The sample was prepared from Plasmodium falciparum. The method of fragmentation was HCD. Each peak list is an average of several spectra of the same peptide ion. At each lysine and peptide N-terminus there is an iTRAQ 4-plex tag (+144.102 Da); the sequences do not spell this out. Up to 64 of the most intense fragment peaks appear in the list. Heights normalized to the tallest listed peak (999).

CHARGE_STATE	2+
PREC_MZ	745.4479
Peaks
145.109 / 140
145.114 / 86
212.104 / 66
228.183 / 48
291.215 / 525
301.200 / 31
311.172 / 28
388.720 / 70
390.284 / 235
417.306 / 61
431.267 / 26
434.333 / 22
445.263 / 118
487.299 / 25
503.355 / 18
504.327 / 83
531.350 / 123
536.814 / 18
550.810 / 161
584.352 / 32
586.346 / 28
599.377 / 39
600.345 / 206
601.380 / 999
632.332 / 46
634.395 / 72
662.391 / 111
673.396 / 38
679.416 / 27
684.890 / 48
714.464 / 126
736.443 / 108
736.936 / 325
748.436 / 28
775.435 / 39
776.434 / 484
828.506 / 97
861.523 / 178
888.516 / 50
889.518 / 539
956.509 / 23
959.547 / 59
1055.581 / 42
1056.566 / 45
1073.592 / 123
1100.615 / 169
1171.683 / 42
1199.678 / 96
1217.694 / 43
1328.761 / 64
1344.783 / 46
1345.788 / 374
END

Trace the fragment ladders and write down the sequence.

Precursor record: m/z 745.4479 | charge 2+ | neutral mass 1488.881 Da.

y ions read from the C-terminal end; the starting point is water plus a proton (19.018):
y1 291.215: +272.197 = K(+144.10)
y2 390.284: +99.069 = V
y3 504.327: +114.043 = N
y4 601.380: +97.053 = P
y5 714.464: +113.084 = L/I
y6 828.506: +114.042 = N
y7 959.547: +131.041 = M
y8 1073.592: +114.045 = N
MH+ minus the last y ion: 416.30 = K(+144.10) with the terminal +144.10

The b-ion series, read from the N-terminus, with a start of 1.007 (one proton):
b1 417.306: +416.299 = K(+144.10) with the terminal +144.10
b2 531.350: +114.044 = N
b3 662.391: +131.041 = M
b4 776.434: +114.043 = N
b5 889.518: +113.084 = L/I
b7 1100.615: +211.097 = a gap that may be N + P (this step gives no order)
b8 1199.678: +99.063 = V
MH+ - H2O - last b ion: 272.20 = K(+144.10)

The spectrum is assigned to KNMNLPNVK, calculated mass 1488.881 Da. These steps cannot tell L from I.

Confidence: very strong, 99%
Fragment matches:
| m/z | ion |
|---|---|
| 145.11 | intact tag |
| 212.10 | internal PN |
| 291.22 | y(1) |
| 311.17 | internal PNV |
| 388.72 | b(4) 2+ |
| 390.28 | y(2) |
| 417.31 | b(1) |
| 445.26 | b(5) 2+ |
| 487.30 | y(3)-NH3 |
| 503.36 | a(2) |
| 504.33 | y(3) |
| 531.35 | b(2) |
| 550.81 | b(7) 2+ |
| 584.35 | y(4)-NH3 |
| 600.35 | b(8) 2+ |
| 601.38 | y(4) |
| 634.40 | a(3) |
| 662.39 | b(3) |
| 714.46 | y(5) |
| 736.44 | prec-H2O 2+ |
| 736.94 | prec-NH3 2+ |
| 748.44 | a(4) |
| 776.43 | b(4) |
| 828.51 | y(6) |
| 861.52 | a(5) |
| 889.52 | b(5) |
| 959.55 | y(7) |
| 1056.57 | y(8)-NH3 |
| 1073.59 | y(8) |
| 1100.62 | b(7) |
| 1171.68 | a(8) |
| 1199.68 | b(8) |